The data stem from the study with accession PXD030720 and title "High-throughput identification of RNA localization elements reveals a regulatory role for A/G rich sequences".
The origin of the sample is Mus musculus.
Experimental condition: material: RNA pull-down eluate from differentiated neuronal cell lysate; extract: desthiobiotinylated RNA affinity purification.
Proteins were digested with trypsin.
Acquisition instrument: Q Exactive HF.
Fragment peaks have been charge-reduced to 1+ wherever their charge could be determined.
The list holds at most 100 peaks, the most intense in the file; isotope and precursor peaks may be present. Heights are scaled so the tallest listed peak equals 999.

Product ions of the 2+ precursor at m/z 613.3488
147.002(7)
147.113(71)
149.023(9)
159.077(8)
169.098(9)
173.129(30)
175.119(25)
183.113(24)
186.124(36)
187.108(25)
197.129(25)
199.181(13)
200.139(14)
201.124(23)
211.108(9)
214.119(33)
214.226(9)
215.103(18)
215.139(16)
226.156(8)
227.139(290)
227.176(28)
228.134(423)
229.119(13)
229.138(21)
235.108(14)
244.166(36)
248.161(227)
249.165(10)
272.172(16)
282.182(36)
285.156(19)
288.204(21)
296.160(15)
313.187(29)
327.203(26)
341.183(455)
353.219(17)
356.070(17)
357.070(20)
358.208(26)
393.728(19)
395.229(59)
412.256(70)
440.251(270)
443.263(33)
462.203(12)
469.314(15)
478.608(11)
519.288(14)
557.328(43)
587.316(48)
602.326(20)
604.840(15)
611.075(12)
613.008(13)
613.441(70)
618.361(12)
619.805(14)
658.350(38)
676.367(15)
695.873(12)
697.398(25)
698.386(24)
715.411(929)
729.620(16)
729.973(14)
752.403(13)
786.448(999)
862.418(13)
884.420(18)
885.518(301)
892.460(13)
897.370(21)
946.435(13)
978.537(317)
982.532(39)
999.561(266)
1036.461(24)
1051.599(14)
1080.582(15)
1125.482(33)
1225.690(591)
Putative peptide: (+42.01)-ALNVAPVRDTK
Est. probability: 99%
Formula: C53H92N16O17
Calculated monoisotopic mass: 1224.6826 Da
Error: +0.3 ppm
Assignments:
* 147.113 = y1
* 169.098 = AP internal
* 186.124 = NV-CO internal
* 197.129 = PV internal
* 200.139 = LN-CO internal
* 214.119 = NV internal
* 227.139 = b2
* 228.134 = LN internal
* 229.138 = LN internal isotope
* 248.161 = y2
* 249.165 = y2 isotope
* 285.156 = NVA internal
* 313.187 = a3
* 327.203 = LNV internal
* 341.183 = b3
* 358.208 = y6^2+
* 393.728 = y7^2+
* 412.256 = a4
* 440.251 = b4
* 443.263 = y8^2+
* 519.288 = y4
* 604.840 = p-NH3^2+
* 618.361 = y5
* 697.398 = y6-H2O
* 698.386 = y6-NH3
* 715.411 = y6
* 786.448 = y7
* 885.518 = y8
* 978.537 = b9
* 982.532 = y9-NH3
* 999.561 = y9
* 1225.690 = p